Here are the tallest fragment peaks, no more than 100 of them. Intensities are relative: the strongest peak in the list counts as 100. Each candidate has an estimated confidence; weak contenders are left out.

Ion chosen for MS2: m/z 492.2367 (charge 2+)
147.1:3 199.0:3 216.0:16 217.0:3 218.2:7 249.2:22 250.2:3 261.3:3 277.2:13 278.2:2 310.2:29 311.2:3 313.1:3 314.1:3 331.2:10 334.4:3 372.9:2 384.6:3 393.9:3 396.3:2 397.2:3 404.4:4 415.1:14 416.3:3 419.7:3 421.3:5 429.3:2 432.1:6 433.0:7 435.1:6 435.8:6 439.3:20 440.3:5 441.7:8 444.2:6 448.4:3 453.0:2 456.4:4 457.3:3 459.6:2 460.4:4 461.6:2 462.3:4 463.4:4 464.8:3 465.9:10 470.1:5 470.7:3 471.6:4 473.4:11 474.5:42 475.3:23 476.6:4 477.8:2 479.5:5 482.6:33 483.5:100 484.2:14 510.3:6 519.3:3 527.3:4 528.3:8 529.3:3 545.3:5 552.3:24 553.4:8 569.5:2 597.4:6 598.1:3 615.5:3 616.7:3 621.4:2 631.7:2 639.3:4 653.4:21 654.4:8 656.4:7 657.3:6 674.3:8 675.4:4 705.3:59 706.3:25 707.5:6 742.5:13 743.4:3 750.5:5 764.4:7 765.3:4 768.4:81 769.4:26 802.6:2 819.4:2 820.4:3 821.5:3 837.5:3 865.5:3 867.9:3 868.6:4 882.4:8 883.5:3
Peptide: TNDTIEYK
Posterior probability: 99%
Next best: nothing close
Formula: C42H66N10O17
Mass error: -1.9 ppm
Intensity explained: 50%
Source protein: Indolepyruvate oxidoreductase subunit IorA (iorA, Q181W5)
Position in protein: 322-329
Taxon: Clostridioides difficile
Observed mass: 982.459 Da
Explained peaks: 147.1 (y1); 199.0 (b2-NH3); 216.0 (b2); 310.2 (y2); 313.1 (b3-H2O); 314.1 (b3-NH3); 331.2 (b3); 415.1 (b4-NH3); 416.3 (b4-NH3 isotope); 421.3 (y3-H2O); 439.3 (y3); 440.3 (y3 isotope); 441.7 (y7^2+); 483.5 (p-H2O^2+); 484.2 (p-NH3^2+); 527.3 (b5-H2O); 528.3 (b5-NH3); 529.3 (b5-NH3 isotope); 545.3 (b5); 552.3 (y4); 553.4 (y4 isotope); 653.4 (y5); 654.4 (y5 isotope); 656.4 (b6-H2O); 674.3 (b6); 675.4 (b6 isotope); 768.4 (y6); 769.4 (y6 isotope); 819.4 (b7-H2O); 820.4 (b7-NH3); 837.5 (b7); 882.4 (y7); 883.5 (y7 isotope)

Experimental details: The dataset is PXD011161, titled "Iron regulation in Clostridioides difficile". The specimen is from Clostridioides difficile 050-P50-2011. Sample details: material: cells (cytoplasmic proteome); genotype: wild type; treatment: high iron; dose: 15 µM iron; time: exponential growth phase; medium: Clostridium difficile minimal medium (CDMM). Protease for the digest: trypsin. Instrument used: LTQ Orbitrap Elite. Fragmentation used: CID. Fragment masses are of low resolution, good to about 0.5 m/z.